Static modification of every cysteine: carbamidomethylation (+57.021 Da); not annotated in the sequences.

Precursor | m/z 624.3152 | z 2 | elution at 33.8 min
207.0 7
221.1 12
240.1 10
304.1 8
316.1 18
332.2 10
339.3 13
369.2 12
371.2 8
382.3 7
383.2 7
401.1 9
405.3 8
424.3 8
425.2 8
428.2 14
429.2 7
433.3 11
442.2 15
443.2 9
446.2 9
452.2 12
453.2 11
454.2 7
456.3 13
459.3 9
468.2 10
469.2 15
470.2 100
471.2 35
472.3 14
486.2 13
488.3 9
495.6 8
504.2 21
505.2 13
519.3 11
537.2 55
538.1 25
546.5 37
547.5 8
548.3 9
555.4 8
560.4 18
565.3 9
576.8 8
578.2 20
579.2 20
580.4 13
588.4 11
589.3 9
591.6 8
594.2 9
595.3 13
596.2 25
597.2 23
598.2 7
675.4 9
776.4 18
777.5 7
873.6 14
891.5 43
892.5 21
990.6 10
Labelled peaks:
459.3: y4
560.4: y5
675.4: y6
776.4: y7
891.5: y8
446.2: y8^2
990.6: y9
546.5: y10^2
240.1: b3-18
339.3: b4-18
555.4: b6-18
777.5: y7 M+1
892.5: y8 M+1
ID: GVTVDTDTNLGR (99%)
Mods: none; Formula: C50H86N16O21; Theoretical neutral mass: 1246.6153 Da; Mass error: +0.4 ppm; Intensity explained: 22%; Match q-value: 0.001; Protein: HEAT repeat-containing protein 1 (TCDM_07148, V5BF86); Organism: Trypanosoma cruzi; Residues the ladder does not order: G1-V2, N9-R12

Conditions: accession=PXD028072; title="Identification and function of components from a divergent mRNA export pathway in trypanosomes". Source species: Trypanosoma cruzi Dm28c. The sample: strain: Dm28c; treatment: pull-down bait TceIF4AIII. The proteins underwent trypsin digestion. Measured on LTQ Orbitrap XL ETD. Fragment tolerance: 0.5 m/z.